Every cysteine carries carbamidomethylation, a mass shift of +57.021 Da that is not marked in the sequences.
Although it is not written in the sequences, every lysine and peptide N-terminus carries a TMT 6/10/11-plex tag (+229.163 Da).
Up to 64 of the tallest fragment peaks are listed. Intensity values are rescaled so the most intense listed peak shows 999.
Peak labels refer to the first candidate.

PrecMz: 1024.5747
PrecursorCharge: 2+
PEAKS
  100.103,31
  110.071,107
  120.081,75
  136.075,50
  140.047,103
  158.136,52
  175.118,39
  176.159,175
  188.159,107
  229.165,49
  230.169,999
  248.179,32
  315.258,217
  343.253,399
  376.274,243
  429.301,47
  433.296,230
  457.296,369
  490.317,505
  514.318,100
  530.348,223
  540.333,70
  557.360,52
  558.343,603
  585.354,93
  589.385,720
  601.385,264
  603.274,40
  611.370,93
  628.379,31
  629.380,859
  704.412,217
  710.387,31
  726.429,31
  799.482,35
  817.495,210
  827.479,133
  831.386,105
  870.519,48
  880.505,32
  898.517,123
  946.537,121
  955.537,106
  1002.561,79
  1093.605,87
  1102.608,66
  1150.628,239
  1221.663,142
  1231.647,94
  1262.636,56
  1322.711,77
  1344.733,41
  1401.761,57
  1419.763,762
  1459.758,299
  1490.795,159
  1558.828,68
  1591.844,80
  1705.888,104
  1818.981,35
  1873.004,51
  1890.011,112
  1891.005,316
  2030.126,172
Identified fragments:
376.27	y1 +K
433.30	y2 +G
490.32	y3 +G
589.39	y4 +V
704.41	y5 +D
817.50	y6 +L
946.54	y7 +E
1093.61	y8 +F
1150.63	y9 +G
1221.66	y10 +A
1322.71	y11 +T
1419.76	y12 +P
710.39	y12^2+
1490.80	y13 +A
1591.84	y14 +T
1705.89	y15 +N
343.25	b1 +L
457.30	b2 +N
558.34	b3 +T
629.38	b4 +A
726.43	b5 +P
827.48	b6 +T
898.52	b7 +A
955.54	b8 +G
1102.61	b9 +F
1231.65	b10 +E
1344.73	b11 +L
1459.76	b12 +D
1558.83	b13 +V
799.48	y6-H2O
1401.76	y12-H2O
540.33	b3-H2O
611.37	b4-H2O
880.51	b7-H2O
315.26	a1
429.30	a2
530.35	a3
601.39	a4
870.52	a7
603.27	int PTAGFE
120.08	Imm-F
230.17	whole tag
Sequence: LNTAPTAGFELDVGGK - 0.99
Formula: C86[13C]8H152N20[15N]2O28
Theoretical neutral mass: 2047.1356 Da
Intensity explained: 83%
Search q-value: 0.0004
Protein: Uncharacterized protein (NEMVEDRAFT_v1g104549, A7S4M5)
Precursor neutral mass: 2047.135 Da
Stretches of unproven order: none

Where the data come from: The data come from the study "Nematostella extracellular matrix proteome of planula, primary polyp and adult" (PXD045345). The sample originates from Nematostella vectensis. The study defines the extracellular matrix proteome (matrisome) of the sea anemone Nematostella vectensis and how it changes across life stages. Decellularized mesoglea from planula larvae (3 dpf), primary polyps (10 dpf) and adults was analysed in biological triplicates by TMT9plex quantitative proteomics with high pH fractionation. Proteolysis: trypsin. The experiment used Q Exactive as its mass spectrometer.